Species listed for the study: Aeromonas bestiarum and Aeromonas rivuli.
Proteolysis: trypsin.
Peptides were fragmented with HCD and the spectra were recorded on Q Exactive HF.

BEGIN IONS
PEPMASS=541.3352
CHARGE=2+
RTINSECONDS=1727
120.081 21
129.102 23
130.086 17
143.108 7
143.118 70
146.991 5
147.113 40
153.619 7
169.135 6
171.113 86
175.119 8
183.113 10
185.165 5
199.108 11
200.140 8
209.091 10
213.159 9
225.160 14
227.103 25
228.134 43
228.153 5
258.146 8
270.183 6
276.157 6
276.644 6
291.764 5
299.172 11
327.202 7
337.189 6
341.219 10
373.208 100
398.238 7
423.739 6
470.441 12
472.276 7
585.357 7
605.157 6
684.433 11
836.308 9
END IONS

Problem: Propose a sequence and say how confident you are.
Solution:
1) VAVQVLVPEK, probability 0.99

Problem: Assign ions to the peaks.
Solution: 147.11 [y1], 276.16 [y2], 373.21 [y3], 472.28 [y4], 585.36 [y5], 684.43 [y6], 171.11 [b2], 270.18 [b3], 398.24 [b4], 129.10 [y1-H2O], 130.09 [y1-NH3], 258.15 [y2-H2O], 143.12 [a2], 185.17 [int(VL-CO)], 199.11 [int(PE-CO)], 200.14 [int(VQ-CO)], 209.09 [int(PE-H2O)], 213.16 [int(VL)], 227.10 [int(PE)], 228.13 [int(VQ)], 299.17 [int(AVQ)], 327.20 [int(VQV)], 341.22 [int(QVL)]

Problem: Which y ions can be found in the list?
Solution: y1, y2, y3, y4, y5 and y6.

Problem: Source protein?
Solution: Transporter substrate-binding domain-containing protein (OB959_18825, A0AAW7I3E8, Aeromonas bestiarum), residues 125 to 134.